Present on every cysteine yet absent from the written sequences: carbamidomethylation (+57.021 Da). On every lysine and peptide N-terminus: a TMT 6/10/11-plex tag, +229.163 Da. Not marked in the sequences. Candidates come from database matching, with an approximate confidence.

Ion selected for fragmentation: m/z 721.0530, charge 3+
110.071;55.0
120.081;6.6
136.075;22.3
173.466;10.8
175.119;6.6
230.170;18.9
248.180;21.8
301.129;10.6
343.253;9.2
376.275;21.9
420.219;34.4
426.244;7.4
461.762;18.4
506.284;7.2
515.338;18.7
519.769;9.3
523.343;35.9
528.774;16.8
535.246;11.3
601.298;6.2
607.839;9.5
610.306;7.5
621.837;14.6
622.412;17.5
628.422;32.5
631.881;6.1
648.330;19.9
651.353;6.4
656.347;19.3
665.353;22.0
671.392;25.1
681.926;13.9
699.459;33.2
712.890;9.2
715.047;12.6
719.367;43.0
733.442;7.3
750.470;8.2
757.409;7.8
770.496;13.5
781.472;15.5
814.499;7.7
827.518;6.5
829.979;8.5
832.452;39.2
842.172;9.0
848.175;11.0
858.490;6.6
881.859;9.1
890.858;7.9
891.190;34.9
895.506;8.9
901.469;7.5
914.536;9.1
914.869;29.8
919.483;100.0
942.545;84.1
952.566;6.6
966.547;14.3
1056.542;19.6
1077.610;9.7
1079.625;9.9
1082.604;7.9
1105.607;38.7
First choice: ITAIAAGDYHSLALDSTGR
Conf.: 99%
Mods: only the fixed ones; Bonds covered: 15 of 18; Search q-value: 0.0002; Species: Chaetomium thermophilum; Residues whose order the peaks leave open: T2-A3, S16-G18
Identified fragments:
y1	175.119
y4	420.219
y5	535.246
y6	648.330
y7	719.367
y8	832.452
y9	919.483
y10	1056.542
y10++	528.774
y11++	610.306
b1	343.253
b3	515.338
b4	628.422
b5	699.459
b6	770.496
b7	827.518
b8	942.545
b9	1105.607
b10++	621.837
b11++	665.353
b13++	757.409
y9-H2O	901.469
y10-H2O++	519.769
y11-H2O++	601.298
b11-H2O++	656.347
b12-H2O++	712.890
a9	1077.610
precursor-H2O+++	715.047
int. YH	301.129
imm(H)	110.071
imm(Y)	136.075
intact tag	230.170

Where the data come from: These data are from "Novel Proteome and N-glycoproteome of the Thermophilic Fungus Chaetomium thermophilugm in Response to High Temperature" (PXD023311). The sample analysed here came from Thermochaetoides thermophila. Experimental condition: strain: CGMCC 3.17990; material: mycelium; medium: CCM medium; time: 3 days growth; temperature: 30, 50 and 55 °C mixed in one TMT set; fraction: 9. Enzyme: trypsin. Instrument: Q Exactive Plus; fragmentation: HCD.